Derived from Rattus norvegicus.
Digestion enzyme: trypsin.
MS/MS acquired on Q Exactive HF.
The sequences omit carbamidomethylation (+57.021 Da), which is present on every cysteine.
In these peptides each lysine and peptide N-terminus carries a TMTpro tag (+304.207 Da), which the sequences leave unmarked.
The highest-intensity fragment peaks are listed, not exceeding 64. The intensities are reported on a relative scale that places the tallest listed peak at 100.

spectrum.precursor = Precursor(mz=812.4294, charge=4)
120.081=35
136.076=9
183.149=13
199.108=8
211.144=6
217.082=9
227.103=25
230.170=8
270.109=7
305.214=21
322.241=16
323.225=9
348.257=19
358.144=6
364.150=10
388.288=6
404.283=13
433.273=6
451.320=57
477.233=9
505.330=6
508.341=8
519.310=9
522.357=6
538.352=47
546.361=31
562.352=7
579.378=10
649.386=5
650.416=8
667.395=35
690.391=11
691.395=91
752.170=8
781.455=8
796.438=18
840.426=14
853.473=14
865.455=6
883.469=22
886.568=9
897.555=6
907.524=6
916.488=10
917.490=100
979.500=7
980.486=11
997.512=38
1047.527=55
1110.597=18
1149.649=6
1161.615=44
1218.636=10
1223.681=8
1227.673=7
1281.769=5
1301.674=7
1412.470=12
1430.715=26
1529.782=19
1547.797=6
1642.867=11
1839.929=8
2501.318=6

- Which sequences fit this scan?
  VTGEPEMIGTEVISEFLINSEESK, probability 0.99

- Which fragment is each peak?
  b6 917.490
b4 691.395
y1 451.320
y2 538.352
b8 1161.615
y6 997.512
imm(F) 120.081
y3 667.395
b11-H2O 1430.715
internal EP 227.103
y5 883.469
whole tag 305.214
b12-H2O 1529.782
y7 1110.597
y4 796.438
b1 404.283
b13-H2O 1642.867
y6-NH3 980.486
b9 1218.636
internal SEF 364.150
internal ISEF 477.233
internal SE 217.082
y8 1223.681
internal EP-CO 199.108
b3 562.352
b10-H2O 1301.674
y6-H2O 979.500
b12 1547.797
b2 505.330
internal PEM 358.144
y5-H2O 865.455
y3-H2O 649.386

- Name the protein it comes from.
  Trafficking protein particle complex subunit 8 (Trappc8, F1M9W9), residues 802 to 825.

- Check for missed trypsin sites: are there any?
  Zero.

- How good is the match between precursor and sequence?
  We calculate m/z 812.4291, so the error is +0.3 ppm.

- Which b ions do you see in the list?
  b1, b2, b3, b4, b6, b8, b9 and b12.